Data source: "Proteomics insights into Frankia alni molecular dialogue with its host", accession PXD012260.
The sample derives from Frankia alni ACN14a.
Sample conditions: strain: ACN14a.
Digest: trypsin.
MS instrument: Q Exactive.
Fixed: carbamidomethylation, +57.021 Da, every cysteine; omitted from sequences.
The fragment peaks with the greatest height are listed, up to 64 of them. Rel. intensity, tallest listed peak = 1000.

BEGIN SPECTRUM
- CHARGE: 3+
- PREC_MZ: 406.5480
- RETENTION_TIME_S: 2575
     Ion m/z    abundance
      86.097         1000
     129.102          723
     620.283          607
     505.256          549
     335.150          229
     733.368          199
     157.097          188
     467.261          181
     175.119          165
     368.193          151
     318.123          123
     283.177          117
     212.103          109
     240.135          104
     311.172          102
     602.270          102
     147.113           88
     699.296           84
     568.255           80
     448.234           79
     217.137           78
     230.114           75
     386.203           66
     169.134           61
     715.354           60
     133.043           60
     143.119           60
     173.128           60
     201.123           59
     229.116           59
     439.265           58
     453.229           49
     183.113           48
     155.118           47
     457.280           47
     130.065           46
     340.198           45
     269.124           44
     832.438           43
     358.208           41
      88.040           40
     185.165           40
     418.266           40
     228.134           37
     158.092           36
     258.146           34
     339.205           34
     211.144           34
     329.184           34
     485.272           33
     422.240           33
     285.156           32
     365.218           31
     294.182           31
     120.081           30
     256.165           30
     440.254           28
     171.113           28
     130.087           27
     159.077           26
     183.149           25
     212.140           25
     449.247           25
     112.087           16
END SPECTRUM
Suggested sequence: GVAGTVIDGLCR, secure
Modified residues: only the fixed ones
Molecular formula: C50H88N16O17S
Precursor mass error: -1.0 ppm
Bonds covered: 10 of 11
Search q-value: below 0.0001
Protein: Putative 4-hydroxy-4-methyl-2-oxoglutarate aldolase (FRAAL4659, Q0RGT5)
Fragment matches:
| m/z | ion |
|---|---|
| 86.097 | L/I immonium |
| 129.102 | a2 |
| 620.283 | y5 |
| 505.256 | y4 |
| 335.150 | y2 |
| 733.368 | y6 |
| 157.097 | b2 |
| 467.261 | b6-H2O |
| 175.119 | y1 |
| 368.193 | b5-H2O |
| 318.123 | y2-NH3 |
| 212.103 | int(AGT-H2O) |
| 240.135 | int(GTV-H2O) |
| 602.270 | y5-H2O |
| 448.234 | y3 |
| 230.114 | int(AGT) |
| 386.203 | b5 |
| 715.354 | y6-H2O |
| 133.043 | C(cam) immonium |
| 143.119 | int(VA-CO) |
| 173.128 | int(TV-CO) |
| 201.123 | int(TV) |
| 183.113 | int(TV-H2O) |
| 457.280 | a6 |
| 832.438 | y7 |
| 358.208 | a5 |
| 88.040 | D immonium |
| 228.134 | b3 |
| 158.092 | y1-NH3 |
| 258.146 | int(GTV) |
| 329.184 | int(VAGT) |
| 485.272 | b6 |
| 285.156 | b4 |
| 171.113 | int(VA) |
| 159.077 | int(GT) |
| 112.087 | R-NH3 immonium |